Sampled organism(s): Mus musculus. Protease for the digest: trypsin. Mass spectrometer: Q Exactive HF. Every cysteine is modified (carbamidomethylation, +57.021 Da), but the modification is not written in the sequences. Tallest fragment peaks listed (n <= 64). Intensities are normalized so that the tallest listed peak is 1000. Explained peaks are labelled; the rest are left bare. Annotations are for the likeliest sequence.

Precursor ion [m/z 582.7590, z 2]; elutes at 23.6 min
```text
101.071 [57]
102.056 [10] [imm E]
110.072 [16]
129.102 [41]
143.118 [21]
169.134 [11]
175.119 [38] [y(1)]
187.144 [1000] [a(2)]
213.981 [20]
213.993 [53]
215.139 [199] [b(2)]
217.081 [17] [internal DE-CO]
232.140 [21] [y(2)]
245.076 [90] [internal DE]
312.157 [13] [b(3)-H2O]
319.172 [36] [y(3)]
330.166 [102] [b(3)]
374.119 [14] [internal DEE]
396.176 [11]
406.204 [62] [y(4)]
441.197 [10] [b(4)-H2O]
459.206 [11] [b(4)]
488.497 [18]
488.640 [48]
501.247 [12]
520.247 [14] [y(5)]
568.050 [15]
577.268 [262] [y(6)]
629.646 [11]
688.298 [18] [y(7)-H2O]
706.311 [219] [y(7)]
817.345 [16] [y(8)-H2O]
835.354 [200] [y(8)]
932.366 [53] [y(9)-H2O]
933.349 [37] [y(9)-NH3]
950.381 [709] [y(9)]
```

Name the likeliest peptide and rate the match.
TLDEEGNSSGR (near certain)

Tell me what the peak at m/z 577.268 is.
The m/z 577.268 peak is y(6), meaning the last 6 residues (GNSSGR), charge 1+.

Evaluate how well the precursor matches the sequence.
m/z calculated: 582.7600. Resulting error: -1.7 ppm.

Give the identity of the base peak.
The annotation at m/z 187.144 is a(2), which stands for the first 2 residues (TL), charge 1+, minus CO.

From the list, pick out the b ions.
b2, b3 and b4.